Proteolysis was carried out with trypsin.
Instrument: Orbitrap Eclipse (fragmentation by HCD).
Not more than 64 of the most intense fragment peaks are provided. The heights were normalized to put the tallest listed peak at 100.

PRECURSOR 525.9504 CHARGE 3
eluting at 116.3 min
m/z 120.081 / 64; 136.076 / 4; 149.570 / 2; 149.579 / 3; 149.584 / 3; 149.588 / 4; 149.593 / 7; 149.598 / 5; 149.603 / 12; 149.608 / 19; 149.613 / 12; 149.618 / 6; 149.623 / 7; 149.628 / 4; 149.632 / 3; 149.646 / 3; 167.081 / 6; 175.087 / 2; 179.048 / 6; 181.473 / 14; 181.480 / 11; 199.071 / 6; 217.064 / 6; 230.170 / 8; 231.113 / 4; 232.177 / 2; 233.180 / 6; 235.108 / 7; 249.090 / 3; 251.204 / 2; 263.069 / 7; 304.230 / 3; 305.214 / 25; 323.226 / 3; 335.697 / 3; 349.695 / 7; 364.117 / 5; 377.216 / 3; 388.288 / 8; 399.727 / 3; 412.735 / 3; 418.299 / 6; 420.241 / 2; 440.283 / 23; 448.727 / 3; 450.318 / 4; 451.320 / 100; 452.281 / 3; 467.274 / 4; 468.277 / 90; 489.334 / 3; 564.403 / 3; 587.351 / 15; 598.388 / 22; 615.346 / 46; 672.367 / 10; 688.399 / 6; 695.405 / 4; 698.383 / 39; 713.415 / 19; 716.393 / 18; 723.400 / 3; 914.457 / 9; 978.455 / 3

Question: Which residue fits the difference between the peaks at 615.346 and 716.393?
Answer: The spacing comes out at 101.047. That corresponds to threonine (T), residue mass 101.048.

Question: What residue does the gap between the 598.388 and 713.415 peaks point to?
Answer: The match is aspartate (D): gap 115.027, residue mass 115.027.

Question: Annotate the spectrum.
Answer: 451.320 y1 +K[+304.2071], 598.388 y2 +F, 713.415 y3 +D, 468.277 b1 +[+304.2071]-Y, 615.346 b2 +F, 716.393 b3 +T, 978.455 b5 +M[+15.9949]D, 695.405 y3-H2O, 698.383 b3-H2O, 914.457 b5-CH4SO, 440.283 a1, 587.351 a2, 688.399 a3, 249.090 int TM[+15.9949], 263.069 int M[+15.9949]D, 364.117 int TM[+15.9949]D, 120.081 Imm-F, 136.076 Imm-Y, 305.214 tag ion

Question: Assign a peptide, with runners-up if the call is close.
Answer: [+304.2071]-YFTM[+15.9949]DFK[+304.2071] (very strong)

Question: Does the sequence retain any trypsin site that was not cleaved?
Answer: No missed cleavages.

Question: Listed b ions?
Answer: b1, b2, b3 and b5.

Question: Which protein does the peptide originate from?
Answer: Pituitary adenylate cyclase-activating polypeptide type I receptor (Adcyap1r1, P70205, Mus musculus), residues 451 to 457.